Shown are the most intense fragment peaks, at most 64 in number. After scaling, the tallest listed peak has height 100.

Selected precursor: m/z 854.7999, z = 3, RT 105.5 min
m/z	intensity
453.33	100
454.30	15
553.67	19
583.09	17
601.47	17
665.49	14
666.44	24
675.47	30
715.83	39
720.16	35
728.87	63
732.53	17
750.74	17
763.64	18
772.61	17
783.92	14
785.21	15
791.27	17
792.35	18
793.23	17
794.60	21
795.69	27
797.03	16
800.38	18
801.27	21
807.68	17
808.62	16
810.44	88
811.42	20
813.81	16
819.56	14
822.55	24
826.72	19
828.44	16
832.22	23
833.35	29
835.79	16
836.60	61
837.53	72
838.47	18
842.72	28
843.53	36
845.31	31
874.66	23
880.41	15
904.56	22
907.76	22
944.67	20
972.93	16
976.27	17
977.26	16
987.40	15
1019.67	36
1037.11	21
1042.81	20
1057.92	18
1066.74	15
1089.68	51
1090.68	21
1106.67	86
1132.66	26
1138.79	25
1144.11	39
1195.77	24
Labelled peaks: 675.47 -> y(6), 904.56 -> y(8) +TQ, 1019.67 -> y(9) +D, 1132.66 -> y(10) +L, 728.87 -> y(13)++ +PQV, 1106.67 -> b(9), 666.44 -> b(11)++ +PQ, 715.83 -> b(12)++ +V, 772.61 -> b(13)++ +L, 944.67 -> b(16)++ +DTQ, 1037.11 -> b(18)++ +GQ, 1144.11 -> b(20)++ +TL, 1089.68 -> b(9)-NH3, 763.64 -> b(13)-H2O++, 1090.68 -> b(9)-NH3 isotope
Suggested sequence: (cam)-TIELHITLQPQVLDTQGQTLTR
Conf.: 35%
Other possibilities: TIELH(cam)ITLQPQVLDTQGQTLTR - 20%; something unlisted - 45%
The doubt is over which residue is modified.
Observed mass: 2561.378 Da

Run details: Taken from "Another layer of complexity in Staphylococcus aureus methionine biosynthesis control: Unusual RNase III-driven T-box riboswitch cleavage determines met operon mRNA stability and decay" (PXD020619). Species: Staphylococcus aureus subsp. aureus str. Newman. Sample conditions: strain: Newman; material: cells; medium: chemically defined medium without methionine; treatment: methionine addition after methionine deprivation; dose: 10 mM methionine; time: 60 min after methionine addition; method: Orbitrap Elite, label-free. Digestion of the proteins employed trypsin. Method used for fragmentation: CID. Fragment masses are of low resolution, good to about 0.5 m/z.